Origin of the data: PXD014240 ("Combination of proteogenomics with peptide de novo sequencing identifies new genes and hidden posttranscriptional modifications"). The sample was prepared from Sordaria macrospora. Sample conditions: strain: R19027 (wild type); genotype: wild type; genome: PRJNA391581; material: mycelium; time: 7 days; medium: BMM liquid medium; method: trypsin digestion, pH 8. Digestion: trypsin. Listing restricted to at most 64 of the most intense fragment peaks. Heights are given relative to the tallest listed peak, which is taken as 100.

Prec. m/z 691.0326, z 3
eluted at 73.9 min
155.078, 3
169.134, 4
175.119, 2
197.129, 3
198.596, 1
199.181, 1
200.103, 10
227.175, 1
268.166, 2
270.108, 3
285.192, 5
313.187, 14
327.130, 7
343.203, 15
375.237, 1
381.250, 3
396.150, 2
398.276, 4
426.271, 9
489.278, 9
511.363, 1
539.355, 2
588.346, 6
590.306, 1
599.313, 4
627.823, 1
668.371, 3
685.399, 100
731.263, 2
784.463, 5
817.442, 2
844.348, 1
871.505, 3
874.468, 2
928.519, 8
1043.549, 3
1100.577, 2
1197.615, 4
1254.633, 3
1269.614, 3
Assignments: 175.119 y1 +R | 375.237 y3 +SL | 489.278 y4 +N | 588.346 y5 +V | 685.399 y6 +P | 343.203 y6++ | 784.463 y7 +V | 871.505 y8 +S | 928.519 y9 +G | 1043.549 y10 +D | 1100.577 y11 +G | 1197.615 y12 +P | 599.313 y12++ | 1254.633 y13 +G | 627.823 y13++ | 200.103 b3 +GAA | 313.187 b4 +L | 426.271 b5 +I | 539.355 b6 +L | 817.442 b8 +DY | 874.468 b9 +G | 668.371 y6-NH3 | 590.306 y12-H2O++ | 1269.614 b14-H2O | 285.192 a4 | 398.276 a5 | 511.363 a6 | 169.134 internal-VP-CO | 197.129 internal-VP | 199.181 internal-LI-CO | 227.175 internal-LI | 270.108 internal-PGD | 327.130 internal-GPGD
Best candidate: GAALILDYGPGDGSVPVNSLR
Confidence in the match: very high
Bond coverage: 16 of 20 | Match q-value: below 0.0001 | Protein: Protein arginine methyltransferase NDUFAF7 (SMACR_02243, A0A8S8ZHP6) | Location: 424-444 | Taxon: Sordaria macrospora | Neutral mass: 2070.076 Da